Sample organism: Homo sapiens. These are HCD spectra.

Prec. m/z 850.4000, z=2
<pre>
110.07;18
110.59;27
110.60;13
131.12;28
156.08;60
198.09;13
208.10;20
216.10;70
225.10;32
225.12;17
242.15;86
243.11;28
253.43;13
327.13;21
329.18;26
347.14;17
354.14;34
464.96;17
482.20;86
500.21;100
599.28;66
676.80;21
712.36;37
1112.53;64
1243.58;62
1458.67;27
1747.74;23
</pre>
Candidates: {"LQSQMSGQQLVEQSH": "99%"}
Formula: C69H114N22O26S
Precursor error: -8.3 ppm
Share of listed intensity explained: 82%
Bonds covered: 9 of 14
Organism: Homo sapiens
Observed mass: 1698.785 Da
Fragment ions:
m/z 156.08: y1 +H
m/z 243.11: y2 +S
m/z 500.21: y4 +EQ
m/z 599.28: y5 +V
m/z 712.36: y6 +L
m/z 1112.53: y10
m/z 1243.58: y11 +M
m/z 1458.67: y13 +SQ
m/z 242.15: b2 +LQ
m/z 329.18: b3 +S
m/z 225.10: y2-H2O
m/z 354.14: y3-NH3
m/z 482.20: y4-H2O
m/z 225.12: b2-NH3
m/z 198.09: internal QS-H2O
m/z 216.10: internal QS
m/z 347.14: internal SQM
m/z 110.07: imm H